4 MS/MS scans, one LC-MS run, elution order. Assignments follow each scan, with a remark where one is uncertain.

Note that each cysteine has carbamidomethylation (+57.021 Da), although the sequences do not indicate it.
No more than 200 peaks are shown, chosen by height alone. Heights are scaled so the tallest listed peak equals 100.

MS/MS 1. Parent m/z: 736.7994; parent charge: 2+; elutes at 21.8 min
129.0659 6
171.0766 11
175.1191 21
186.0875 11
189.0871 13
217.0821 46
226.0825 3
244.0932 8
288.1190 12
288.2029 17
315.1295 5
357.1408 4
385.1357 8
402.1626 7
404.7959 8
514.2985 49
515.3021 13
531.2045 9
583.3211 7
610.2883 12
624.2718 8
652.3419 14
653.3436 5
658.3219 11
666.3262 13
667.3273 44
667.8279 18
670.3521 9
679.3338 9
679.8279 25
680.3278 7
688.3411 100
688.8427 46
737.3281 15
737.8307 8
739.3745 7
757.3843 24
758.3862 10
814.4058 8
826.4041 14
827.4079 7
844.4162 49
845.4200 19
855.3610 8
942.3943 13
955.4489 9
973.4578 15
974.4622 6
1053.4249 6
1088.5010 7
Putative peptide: TDANESSSS(ph)PEIR [strong, 95%]
Monoisotopic mass: 1471.5828 Da
What each peak is: 175.1191: y1, 186.0875: internal AN, 189.0871: a2, 217.0821: b2, 226.0825: internal NE-H2O, 244.0932: internal NE, 288.1190: b3, 288.2029: y2, 315.1295: internal ANE, 385.1357: b4-NH3, 402.1626: b4, 514.2985: y4, 515.3021: y4 iso1, 531.2045: b5, 583.3211: y5-H3PO4, 670.3521: y6-H3PO4, 757.3843: y7-H3PO4, 758.3862: y7-H3PO4 iso1, 844.4162: y8-H3PO4, 845.4200: y8-H3PO4 iso1, 855.3610: y7, 942.3943: y8, 973.4578: y9-H3PO4, 974.4622: y9-H3PO4 iso1, 1053.4249: y9-H2O

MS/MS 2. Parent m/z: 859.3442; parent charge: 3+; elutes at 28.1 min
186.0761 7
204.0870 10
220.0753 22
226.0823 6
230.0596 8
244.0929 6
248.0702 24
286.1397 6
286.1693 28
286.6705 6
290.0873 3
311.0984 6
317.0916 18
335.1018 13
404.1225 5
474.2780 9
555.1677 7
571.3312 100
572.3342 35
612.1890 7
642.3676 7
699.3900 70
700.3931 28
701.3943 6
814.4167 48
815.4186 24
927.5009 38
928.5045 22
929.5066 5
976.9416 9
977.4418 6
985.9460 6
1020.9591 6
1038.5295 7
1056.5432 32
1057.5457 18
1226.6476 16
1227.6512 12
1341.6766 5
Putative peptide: CSSSSGGGS(ph)SGDEDGLELDGAPGGGKR [very weak, 30%]; alternatively CSSSSGGGSS(ph)GDEDGLELDGAPGGGKR [very weak, 30%]; alternatively CSSSS(ph)GGGSSGDEDGLELDGAPGGGKR [very weak, 10%]; alternatively CSSS(ph)SGGGSSGDEDGLELDGAPGGGKR [very weak, 10%]
What each peak is, assuming the first: 220.0753: a2, 230.0596: b2-H2O, 244.0929: internal DGA, 248.0702: b2, 286.1397: internal DGL, 286.1693: y6++, 286.6705: y6++ iso1, 317.0916: b3-H2O, 335.1018: b3, 404.1225: b4-H2O, 474.2780: y5, 571.3312: y6, 572.3342: y6 iso1, 642.3676: y7, 699.3900: y8, 700.3931: y8 iso1, 701.3943: y8 iso2, 814.4167: y9, 815.4186: y9 iso1, 927.5009: y10, 928.5045: y10 iso1, 929.5066: y10 iso2, 1038.5295: y11-H2O, 1056.5432: y11, 1057.5457: y11 iso1, 1226.6476: y13, 1227.6512: y13 iso1, 1341.6766: y14

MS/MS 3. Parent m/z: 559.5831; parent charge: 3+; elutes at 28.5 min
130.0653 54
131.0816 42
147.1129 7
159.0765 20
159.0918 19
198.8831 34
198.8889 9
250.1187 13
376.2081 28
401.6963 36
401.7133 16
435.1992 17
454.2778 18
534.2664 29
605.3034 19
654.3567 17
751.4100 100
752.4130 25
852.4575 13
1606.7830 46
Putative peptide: SAES(ph)PSWTPAEHVAK [moderate, 80%]; alternatively SAESPS(ph)WTPAEHVAK [very weak, 10%]
What each peak is, assuming the first: 131.0816: a2, 147.1129: y1, 159.0765: b2, 159.0918: imm. W, 376.2081: y7++, 435.1992: internal PAEH, 454.2778: y4, 534.2664: internal PAEHV, 605.3034: internal PAEHVA, 654.3567: y6, 751.4100: y7, 752.4130: y7 iso1, 852.4575: y8

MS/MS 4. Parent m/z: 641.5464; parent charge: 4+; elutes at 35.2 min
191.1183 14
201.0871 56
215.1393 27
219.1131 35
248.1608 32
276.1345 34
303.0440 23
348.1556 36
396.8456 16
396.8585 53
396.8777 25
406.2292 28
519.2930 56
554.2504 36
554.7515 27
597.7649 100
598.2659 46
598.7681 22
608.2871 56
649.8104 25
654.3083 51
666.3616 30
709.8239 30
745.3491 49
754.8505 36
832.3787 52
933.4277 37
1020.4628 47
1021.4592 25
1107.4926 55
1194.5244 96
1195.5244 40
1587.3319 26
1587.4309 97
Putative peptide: QKS(ph)PLFQFAEISSSTSHSDASTK [strong, 90%]
Monoisotopic mass: 2562.1639 Da
What each peak is: 191.1183: internal FA-CO, 201.0871: internal AE, 219.1131: internal FA, 248.1608: y2, 276.1345: internal FQ, 348.1556: internal FAE, 406.2292: y4, 554.2504: y11++, 554.7515: y11++ iso1, 597.7649: y12++, 598.2659: y12++ iso1, 598.7681: y12++ iso2, 608.2871: y6, 654.3083: y13++, 709.8239: y14-H2O++, 745.3491: y7, 832.3787: y8, 933.4277: y9, 1020.4628: y10, 1021.4592: y10 iso1, 1107.4926: y11, 1194.5244: y12, 1195.5244: y12 iso1

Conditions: This sample is of Homo sapiens origin. Experimental condition: strain: U2OS; material: cells; genotype: stable HA-RelA expression; treatment: vehicle (DMSO); dose: 0.1% DMSO; time: 120 min; medium: DMEM with 10% FBS; extract: anti-HA RelA immunoprecipitation, TiO2 phosphopeptide enrichment. The protein sample was treated with trypsin for digestion. The peptide ions were fragmented by HCD; the mass spectrometer was Q Exactive HF.